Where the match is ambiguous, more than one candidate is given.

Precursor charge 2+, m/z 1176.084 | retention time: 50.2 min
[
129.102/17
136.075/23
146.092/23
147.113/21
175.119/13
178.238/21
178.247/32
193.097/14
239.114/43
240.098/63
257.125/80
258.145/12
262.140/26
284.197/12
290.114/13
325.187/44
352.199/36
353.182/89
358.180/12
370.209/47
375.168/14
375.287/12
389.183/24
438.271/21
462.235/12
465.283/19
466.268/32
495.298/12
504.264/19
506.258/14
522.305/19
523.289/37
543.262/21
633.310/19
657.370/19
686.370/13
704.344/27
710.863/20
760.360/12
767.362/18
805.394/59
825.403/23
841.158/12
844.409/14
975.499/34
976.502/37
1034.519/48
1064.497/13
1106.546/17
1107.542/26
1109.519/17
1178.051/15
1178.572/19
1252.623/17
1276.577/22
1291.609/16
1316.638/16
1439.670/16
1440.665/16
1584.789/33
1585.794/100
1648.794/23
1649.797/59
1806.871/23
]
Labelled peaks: 147.113 y1 +K, 262.140 y2 +D, 504.264 y4 +EI, 633.310 y5 +E, 704.344 y6 +A, 805.394 y7 +T, 975.499 y9 +GI, 1106.546 y10 +M, 1291.609 y12 +NA, 1648.794 y15 +PLM(ox), 257.125 b2 +QQ, 370.209 b3 +I, 129.102 y1-H2O, 767.362 y14-H2O 2+, 1584.789 y15-CH4SO, 239.114 b2-H2O, 240.098 b2-NH3, 352.199 b3-H2O, 353.182 b3-NH3, 465.283 b4-H2O, 466.268 b4-NH3, 522.305 b5-H2O, 523.289 b5-NH3, 284.197 ILG internal, 358.180 PLM(ox) internal, 375.168 LM(ox)N internal, 543.262 PLM(ox)NA internal, 136.075 Y immonium, 976.502 y9 M+1
Peptide call: QQILGYPLM(ox)NAMGITAEEIDK, 99%
Mods: oxidation on M9; Molecular formula: C102H167N25O34S2; Intensity explained: 54%; Precursor neutral mass: 2350.153 Da; Order not fixed by the main ion series: L4-Y6, P7-M9, N10-A11, G13-I14, E18-I19

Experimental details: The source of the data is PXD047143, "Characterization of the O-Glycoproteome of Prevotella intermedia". The sample comes from Prevotella intermedia ATCC 25611 = DSM 20706. Sample conditions: strain: ATCC 25611. Protease for the digest: trypsin. Fragment spectra were generated by HCD and measured on Orbitrap Fusion Lumos.